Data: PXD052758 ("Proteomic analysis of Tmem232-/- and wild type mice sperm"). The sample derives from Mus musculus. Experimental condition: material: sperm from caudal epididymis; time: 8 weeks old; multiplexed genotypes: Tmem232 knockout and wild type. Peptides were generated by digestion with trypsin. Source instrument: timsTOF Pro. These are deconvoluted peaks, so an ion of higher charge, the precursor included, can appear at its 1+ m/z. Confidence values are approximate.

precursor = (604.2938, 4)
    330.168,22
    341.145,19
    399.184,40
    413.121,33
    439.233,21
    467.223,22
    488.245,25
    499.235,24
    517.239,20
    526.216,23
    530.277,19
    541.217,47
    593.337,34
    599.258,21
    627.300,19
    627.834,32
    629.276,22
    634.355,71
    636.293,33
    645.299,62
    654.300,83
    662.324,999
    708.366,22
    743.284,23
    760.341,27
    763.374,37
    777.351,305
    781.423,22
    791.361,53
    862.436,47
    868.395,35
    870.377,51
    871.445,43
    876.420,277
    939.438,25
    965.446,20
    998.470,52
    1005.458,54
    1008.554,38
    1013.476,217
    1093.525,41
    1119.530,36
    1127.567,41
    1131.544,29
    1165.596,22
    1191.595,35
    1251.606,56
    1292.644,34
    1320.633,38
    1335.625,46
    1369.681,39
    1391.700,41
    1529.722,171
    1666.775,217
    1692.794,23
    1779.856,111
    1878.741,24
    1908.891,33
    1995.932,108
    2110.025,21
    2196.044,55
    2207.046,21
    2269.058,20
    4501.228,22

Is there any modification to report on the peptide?
Yes: carbamidomethylation on C9.

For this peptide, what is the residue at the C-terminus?
Arginine (R)

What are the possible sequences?
FASLSELHC(+57.02)DKLHVDPENFR [very high]

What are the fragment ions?
y5 662.324; y6 777.351; y7 876.420; y8 1013.476; y10++ 627.834; y11 1369.681; y12 1529.722; y13 1666.775; y14 1779.856; y15 1908.891; y16 1995.932; y16++ 998.470; y18 2196.044; y5-NH3 645.299; b5-H2O 488.245; b11-NH3++ 636.293; LSE internal 330.168; PEN internal 341.145; HC(+57.02)D internal 413.121; SELH internal 467.223; HC(+57.02)DK internal 541.217

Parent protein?
Hemoglobin subunit beta-2 (Hbb-b2, P02089), residues 86 to 105 (shared; other genes: 6).

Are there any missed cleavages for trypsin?
Yes: after K11 (1 in all).

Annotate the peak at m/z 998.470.
The peak at m/z 998.470 is y16++: the last 16 residues (SELHCDKLHVDPENFR), charge 2+.